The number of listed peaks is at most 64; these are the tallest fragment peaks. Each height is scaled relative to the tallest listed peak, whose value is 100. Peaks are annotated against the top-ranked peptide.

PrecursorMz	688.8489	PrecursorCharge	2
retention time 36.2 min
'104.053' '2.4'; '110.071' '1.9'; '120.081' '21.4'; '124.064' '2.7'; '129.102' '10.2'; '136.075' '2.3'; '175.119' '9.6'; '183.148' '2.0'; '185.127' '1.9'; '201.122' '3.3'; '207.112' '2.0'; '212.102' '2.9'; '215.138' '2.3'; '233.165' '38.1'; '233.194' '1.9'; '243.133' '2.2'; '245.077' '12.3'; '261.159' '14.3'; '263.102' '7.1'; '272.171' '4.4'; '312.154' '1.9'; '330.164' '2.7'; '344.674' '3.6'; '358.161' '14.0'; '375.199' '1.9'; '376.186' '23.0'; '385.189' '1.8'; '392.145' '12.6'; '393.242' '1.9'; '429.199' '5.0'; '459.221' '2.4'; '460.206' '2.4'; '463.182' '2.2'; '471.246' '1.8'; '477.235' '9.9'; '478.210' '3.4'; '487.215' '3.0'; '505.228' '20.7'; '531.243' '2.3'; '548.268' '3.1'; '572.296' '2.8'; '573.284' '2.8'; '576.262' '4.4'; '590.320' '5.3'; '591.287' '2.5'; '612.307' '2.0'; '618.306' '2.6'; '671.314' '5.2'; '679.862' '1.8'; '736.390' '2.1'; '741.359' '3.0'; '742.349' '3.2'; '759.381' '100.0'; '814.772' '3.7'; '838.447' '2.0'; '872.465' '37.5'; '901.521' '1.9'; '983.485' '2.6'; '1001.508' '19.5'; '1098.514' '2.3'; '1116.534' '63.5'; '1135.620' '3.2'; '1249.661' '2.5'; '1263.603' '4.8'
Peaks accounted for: 175.119: y1+ +R | 375.199: y3+ +AE | 478.210: y4+ +C | 591.287: y5+ +L | 344.674: y6++ +P | 759.381: y7+ +A | 872.465: y8+ +I | 1001.508: y9+ +E | 1116.534: y10+ +D | 1263.603: y11+ +F | 261.159: b2+ +LF | 376.186: b3+ +D | 505.228: b4+ +E | 573.284: y5-H2O+ | 671.314: y6-NH3+ | 742.349: y7-NH3+ | 487.215: b4-H2O+ | 233.165: a2+ | 477.235: a4+ | 185.127: internal IA | 215.138: internal EI-CO | 243.133: internal EI | 245.077: internal DE | 263.102: internal FD | 358.161: internal DEI | 385.189: internal APLC | 392.145: internal FDE | 429.199: internal DEIA | 120.081: imm. F
Candidate peptides:
1. LFDEIAPLCAER [very strong]
PTMs: none
Formula: C61H97N15O19S
Error: +1.9 ppm
Intensity explained: 82%
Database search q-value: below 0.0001
From protein: Large ribosomal subunit protein bL17 (rplQ, B2UL54)
Residues: 79-90
Species: Akkermansia muciniphila
Neutral mass: 1375.683 Da

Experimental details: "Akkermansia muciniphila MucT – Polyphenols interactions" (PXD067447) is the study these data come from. Material from Akkermansia muciniphila ATCC BAA-835 was analysed. Experimental condition: strain: MucT (ATCC BAA-835); material: cells; medium: basal medium; treatment: vehicle control; time: 21 h. The digesting enzyme was trypsin. The measurements used Orbitrap Exploris 480 as the mass spectrometer and HCD for fragmentation.